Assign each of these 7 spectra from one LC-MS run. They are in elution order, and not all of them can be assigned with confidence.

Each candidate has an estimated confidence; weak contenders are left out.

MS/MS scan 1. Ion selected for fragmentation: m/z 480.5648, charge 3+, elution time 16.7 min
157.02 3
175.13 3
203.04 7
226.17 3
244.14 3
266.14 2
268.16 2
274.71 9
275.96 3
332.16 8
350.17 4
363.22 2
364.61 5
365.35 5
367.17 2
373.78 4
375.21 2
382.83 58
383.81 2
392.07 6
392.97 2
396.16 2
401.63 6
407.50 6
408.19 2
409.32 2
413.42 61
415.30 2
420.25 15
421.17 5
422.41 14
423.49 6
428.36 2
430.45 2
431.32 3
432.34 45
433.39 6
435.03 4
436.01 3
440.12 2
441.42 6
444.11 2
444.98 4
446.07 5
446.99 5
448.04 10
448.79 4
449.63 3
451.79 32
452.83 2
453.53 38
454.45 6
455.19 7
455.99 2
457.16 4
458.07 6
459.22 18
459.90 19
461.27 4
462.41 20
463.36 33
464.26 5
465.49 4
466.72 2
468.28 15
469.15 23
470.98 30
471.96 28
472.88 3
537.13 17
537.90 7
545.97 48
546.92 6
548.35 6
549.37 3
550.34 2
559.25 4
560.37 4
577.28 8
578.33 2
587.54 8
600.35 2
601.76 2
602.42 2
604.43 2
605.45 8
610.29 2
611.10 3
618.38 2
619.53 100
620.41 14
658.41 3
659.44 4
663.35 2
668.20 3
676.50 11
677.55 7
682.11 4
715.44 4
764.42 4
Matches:
1. SDM(ox)QVVTDKGSTR (confidence 0.99)
Calculated monoisotopic mass: 1438.6722 Da; Mass error: +0.3 ppm; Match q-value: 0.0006; Residues whose order the peaks leave open: Q4-V5, S11-R13
Peak identities: 363.22 -> y3 | 420.25 -> y4 | 548.35 -> y5 | 274.71 -> y5(2+) | 663.35 -> y6 | 764.42 -> y7 | 382.83 -> y7(2+) | 432.34 -> y8(2+) | 545.97 -> y10(2+) | 619.53 -> y11(2+) | 413.42 -> y11(3+) | 451.79 -> y12(3+) | 203.04 -> b2 | 350.17 -> b3 | 577.28 -> b5 | 676.50 -> b6 | 421.17 -> y4 isotope | 549.37 -> y5 isotope | 578.33 -> b5 isotope

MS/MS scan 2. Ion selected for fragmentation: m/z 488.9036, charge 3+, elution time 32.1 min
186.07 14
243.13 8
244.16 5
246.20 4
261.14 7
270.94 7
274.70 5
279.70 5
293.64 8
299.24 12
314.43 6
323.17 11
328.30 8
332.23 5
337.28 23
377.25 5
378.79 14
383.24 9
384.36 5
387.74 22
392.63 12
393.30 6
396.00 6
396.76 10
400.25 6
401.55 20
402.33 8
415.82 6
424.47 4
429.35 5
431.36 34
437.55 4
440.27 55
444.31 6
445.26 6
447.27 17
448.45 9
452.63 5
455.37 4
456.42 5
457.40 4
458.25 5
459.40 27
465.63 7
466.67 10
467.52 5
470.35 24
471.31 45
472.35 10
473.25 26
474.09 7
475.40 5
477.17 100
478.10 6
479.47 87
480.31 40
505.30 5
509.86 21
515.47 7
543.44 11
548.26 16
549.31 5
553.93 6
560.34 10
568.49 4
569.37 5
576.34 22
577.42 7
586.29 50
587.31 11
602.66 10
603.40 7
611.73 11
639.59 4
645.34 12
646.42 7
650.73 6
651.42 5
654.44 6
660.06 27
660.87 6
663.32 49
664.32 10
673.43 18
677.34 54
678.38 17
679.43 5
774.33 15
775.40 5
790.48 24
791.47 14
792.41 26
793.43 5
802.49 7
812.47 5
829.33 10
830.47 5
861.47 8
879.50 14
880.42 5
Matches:
1. NKTEISEDTWNK (confidence 0.99)
Calculated monoisotopic mass: 1463.6892 Da; Mass error: -0.2 ppm; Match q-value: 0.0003; Residues whose order the peaks leave open: N1-K2, T3-E4
Peak identities: 261.14 -> y2 | 447.27 -> y3 | 548.26 -> y4 | 663.32 -> y5 | 792.41 -> y6 | 396.76 -> y6(2+) | 879.50 -> y7 | 440.27 -> y7(2+) | 611.73 -> y10(2+) | 243.13 -> b2 | 473.25 -> b4 | 586.29 -> b5 | 293.64 -> b5(2+) | 673.43 -> b6 | 337.28 -> b6(2+) | 802.49 -> b7 | 459.40 -> b8(2+) | 509.86 -> b9(2+) | 660.06 -> b11(2+) | 645.34 -> y5-18 | 431.36 -> y7-18(2+) | 328.30 -> b6-18(2+) | 474.09 -> b4 isotope | 549.31 -> y4 isotope | 587.31 -> b5 isotope | 646.42 -> y5-18 isotope | 664.32 -> y5 isotope | 793.43 -> y6 isotope | 880.42 -> y7 isotope

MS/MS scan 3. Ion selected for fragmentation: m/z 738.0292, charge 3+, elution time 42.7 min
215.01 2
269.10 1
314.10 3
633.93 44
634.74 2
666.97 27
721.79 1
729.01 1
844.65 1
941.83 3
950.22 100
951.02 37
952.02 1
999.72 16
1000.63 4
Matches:
1. DVVPNNVEENNEQDKVEIK (confidence 0.60)
Peak identities: 950.22 -> y16(2+) | 633.93 -> y16(3+) | 999.72 -> y17(2+) | 666.97 -> y17(3+) | 215.01 -> b2 | 314.10 -> b3 | 941.83 -> y16-17(2+)

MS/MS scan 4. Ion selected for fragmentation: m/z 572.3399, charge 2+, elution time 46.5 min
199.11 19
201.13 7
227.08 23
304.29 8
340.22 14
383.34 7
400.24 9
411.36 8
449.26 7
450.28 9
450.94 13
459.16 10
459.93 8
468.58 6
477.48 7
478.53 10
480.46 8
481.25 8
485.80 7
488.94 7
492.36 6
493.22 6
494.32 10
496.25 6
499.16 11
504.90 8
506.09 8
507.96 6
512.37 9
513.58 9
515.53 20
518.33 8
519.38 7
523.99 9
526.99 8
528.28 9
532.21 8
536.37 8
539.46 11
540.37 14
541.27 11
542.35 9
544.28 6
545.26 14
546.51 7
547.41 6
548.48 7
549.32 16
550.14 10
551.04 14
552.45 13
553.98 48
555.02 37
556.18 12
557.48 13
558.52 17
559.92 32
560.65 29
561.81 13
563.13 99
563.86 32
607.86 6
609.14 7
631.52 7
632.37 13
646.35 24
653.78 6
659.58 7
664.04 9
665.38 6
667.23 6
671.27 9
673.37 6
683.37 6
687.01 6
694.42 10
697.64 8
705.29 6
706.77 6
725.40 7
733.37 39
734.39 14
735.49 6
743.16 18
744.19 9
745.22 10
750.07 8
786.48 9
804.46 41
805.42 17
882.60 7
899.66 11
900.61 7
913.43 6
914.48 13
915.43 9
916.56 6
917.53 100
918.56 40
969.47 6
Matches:
1. IILATNTLER (confidence 0.99)
Calculated monoisotopic mass: 1142.6659 Da; Mass error: -0.6 ppm; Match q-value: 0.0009; Residues whose order the peaks leave open: T7-L8
Peak identities: 304.29 -> y2 | 518.33 -> y4 | 632.37 -> y5 | 733.37 -> y6 | 804.46 -> y7 | 917.53 -> y8 | 227.08 -> b2 | 340.22 -> b3 | 411.36 -> b4 | 512.37 -> b5 | 969.47 -> b9 | 400.24 -> y3-17 | 494.32 -> b5-18 | 199.11 -> a2 | 383.34 -> a4 | 563.13 -> precursor-18(2+) | 734.39 -> y6 isotope | 805.42 -> y7 isotope | 918.56 -> y8 isotope

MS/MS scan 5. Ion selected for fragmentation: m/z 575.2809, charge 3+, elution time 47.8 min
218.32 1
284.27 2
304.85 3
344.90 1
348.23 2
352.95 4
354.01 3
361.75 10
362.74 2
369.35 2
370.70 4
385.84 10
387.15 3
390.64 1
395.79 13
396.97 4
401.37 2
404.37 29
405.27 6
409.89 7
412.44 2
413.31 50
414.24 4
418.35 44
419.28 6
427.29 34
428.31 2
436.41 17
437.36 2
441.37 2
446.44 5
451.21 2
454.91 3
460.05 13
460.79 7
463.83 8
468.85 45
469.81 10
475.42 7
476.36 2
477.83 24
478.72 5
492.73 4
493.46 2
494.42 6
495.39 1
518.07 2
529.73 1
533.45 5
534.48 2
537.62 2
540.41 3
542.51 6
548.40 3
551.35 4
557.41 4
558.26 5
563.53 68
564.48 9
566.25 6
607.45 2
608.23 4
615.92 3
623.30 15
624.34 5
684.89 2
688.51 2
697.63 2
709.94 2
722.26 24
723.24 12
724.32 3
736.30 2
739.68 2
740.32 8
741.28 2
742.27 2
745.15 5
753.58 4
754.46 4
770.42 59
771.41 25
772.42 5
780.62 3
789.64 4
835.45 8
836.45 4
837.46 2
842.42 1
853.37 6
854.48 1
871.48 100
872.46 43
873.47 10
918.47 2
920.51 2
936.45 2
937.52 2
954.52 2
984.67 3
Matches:
1. ESSHGQNITFEYIAK (confidence 0.99)
Calculated monoisotopic mass: 1722.8213 Da; Mass error: -0.3 ppm; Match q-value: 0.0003; Residues whose order the peaks leave open: E1-N7, Y12-K15
Peak identities: 494.42 -> y4 | 623.30 -> y5 | 770.42 -> y6 | 385.84 -> y6(2+) | 871.48 -> y7 | 436.41 -> y7(2+) | 984.67 -> y8 | 740.32 -> b7 | 370.70 -> b7(2+) | 853.37 -> b8 | 427.29 -> b8(2+) | 954.52 -> b9 | 477.83 -> b9(2+) | 551.35 -> b10(2+) | 615.92 -> b11(2+) | 608.23 -> b6-18 | 722.26 -> b7-18 | 361.75 -> b7-18(2+) | 835.45 -> b8-18 | 418.35 -> b8-18(2+) | 468.85 -> b9-18(2+) | 495.39 -> y4 isotope | 624.34 -> y5 isotope | 723.24 -> b7-18 isotope | 741.28 -> b7 isotope | 771.41 -> y6 isotope | 836.45 -> b8-18 isotope | 854.48 -> b8 isotope | 872.46 -> y7 isotope

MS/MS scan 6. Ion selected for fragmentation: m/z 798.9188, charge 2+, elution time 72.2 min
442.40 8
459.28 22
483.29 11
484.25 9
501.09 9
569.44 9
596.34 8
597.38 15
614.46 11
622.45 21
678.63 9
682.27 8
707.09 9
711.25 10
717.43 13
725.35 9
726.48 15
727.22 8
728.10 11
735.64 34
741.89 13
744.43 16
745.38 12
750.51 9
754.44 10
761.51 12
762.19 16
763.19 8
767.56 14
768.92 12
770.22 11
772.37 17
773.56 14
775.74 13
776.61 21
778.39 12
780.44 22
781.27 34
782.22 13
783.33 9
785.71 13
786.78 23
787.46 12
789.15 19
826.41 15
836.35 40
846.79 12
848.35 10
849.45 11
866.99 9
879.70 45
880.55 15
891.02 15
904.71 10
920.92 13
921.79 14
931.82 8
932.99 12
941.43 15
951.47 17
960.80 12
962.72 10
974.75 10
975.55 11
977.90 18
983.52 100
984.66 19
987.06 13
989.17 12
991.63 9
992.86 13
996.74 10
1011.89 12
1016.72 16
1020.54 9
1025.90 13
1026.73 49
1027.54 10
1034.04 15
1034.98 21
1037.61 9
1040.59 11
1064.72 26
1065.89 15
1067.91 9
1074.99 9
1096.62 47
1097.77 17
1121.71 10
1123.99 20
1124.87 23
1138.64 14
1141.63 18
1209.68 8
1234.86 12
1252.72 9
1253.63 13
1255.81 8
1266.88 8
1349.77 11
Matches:
1. SNEGLIFTLYNPTK (confidence 0.99)
Calculated monoisotopic mass: 1595.8195 Da; Mass error: +2.2 ppm; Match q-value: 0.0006; Residues whose order the peaks leave open: S1-E3, T13-K14
Peak identities: 459.28 -> y4 | 622.45 -> y5 | 735.64 -> y6 | 836.35 -> y7 | 983.52 -> y8 | 1096.62 -> y9 | 1209.68 -> y10 | 1266.88 -> y11 | 501.09 -> b5 | 614.46 -> b6 | 761.51 -> b7 | 975.55 -> b9 | 1138.64 -> b10 | 1252.72 -> b11 | 1349.77 -> b12 | 596.34 -> b6-18 | 597.38 -> b6-17 | 984.66 -> y8 isotope | 1097.77 -> y9 isotope

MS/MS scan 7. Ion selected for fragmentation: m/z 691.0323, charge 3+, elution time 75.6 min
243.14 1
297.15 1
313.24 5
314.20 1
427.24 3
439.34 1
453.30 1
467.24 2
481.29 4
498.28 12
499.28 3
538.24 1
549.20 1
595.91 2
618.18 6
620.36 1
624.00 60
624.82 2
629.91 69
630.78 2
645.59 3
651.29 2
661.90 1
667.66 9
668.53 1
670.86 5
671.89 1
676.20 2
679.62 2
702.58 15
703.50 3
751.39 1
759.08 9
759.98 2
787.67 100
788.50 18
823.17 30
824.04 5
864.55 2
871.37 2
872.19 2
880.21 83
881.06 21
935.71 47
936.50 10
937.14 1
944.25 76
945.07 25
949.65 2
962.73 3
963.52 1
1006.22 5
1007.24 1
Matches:
1. AIQNAGINVVNLLMDDDKK (confidence 0.99)
Calculated monoisotopic mass: 2070.0779 Da; Mass error: -1.4 ppm; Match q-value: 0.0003; Residues whose order the peaks leave open: V9-K19
Peak identities: 645.59 -> y11(2+) | 702.58 -> y12(2+) | 759.08 -> y13(2+) | 787.67 -> y14(2+) | 823.17 -> y15(2+) | 880.21 -> y16(2+) | 944.25 -> y17(2+) | 629.91 -> y17(3+) | 667.66 -> y18(3+) | 313.24 -> b3 | 427.24 -> b4 | 498.28 -> b5 | 481.29 -> b5-17 | 651.29 -> b7-17 | 499.28 -> b5 isotope

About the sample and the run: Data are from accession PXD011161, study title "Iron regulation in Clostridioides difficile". organism=Clostridioides difficile 050-P50-2011. Sample conditions: material: cells (cytoplasmic proteome); genotype: wild type; treatment: low iron; dose: 0.2 µM iron; time: exponential growth phase; medium: Clostridium difficile minimal medium (CDMM). The peptides result from digestion with trypsin. Spectra were acquired by CID fragmentation; the instrument was LTQ Orbitrap Elite. Fragment m/z values are accurate only to about 0.5.